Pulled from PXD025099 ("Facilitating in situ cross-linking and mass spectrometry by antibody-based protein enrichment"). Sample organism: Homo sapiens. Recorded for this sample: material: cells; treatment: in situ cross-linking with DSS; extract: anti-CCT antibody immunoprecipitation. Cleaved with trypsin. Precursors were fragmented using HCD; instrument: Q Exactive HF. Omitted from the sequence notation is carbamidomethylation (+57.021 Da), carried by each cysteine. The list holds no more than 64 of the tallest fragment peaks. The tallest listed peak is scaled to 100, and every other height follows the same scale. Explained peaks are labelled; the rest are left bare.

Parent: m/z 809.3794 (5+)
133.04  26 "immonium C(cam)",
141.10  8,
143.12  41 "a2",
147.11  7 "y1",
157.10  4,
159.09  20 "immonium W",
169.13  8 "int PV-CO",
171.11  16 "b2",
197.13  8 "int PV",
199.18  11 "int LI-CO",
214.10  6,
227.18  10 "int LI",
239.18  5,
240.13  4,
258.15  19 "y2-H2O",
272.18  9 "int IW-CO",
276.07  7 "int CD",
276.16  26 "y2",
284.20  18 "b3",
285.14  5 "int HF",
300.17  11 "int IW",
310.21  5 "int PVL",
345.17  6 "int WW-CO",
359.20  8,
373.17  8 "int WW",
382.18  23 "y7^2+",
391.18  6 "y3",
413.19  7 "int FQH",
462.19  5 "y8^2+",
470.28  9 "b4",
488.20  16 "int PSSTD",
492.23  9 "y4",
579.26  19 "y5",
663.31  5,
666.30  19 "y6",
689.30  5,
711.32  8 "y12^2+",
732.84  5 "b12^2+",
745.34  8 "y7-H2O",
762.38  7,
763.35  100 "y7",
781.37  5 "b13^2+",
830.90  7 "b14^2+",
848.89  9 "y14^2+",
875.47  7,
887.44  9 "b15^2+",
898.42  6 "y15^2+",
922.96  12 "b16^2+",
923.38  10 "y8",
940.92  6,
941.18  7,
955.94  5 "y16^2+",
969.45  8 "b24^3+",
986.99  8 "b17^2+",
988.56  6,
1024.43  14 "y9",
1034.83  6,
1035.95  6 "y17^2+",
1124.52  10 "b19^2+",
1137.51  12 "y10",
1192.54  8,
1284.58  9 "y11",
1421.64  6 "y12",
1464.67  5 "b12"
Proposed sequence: GLIWWMNHMASHPVLAQCDVFQHFLTCPSSTDEK [99%]
Mods: only the fixed ones; Molecular formula: C180H264N48O51S4; Monoisotopic mass: 4041.8423 Da; Matched intensity: 87%; Bonds covered: 24 of 33; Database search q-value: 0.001; Protein match: Sorting nexin-18 (SNX18, Q96RF0); Protein positions: 355-388; Order not fixed by the main ion series: G1-L2, W5-H12, F21-Q22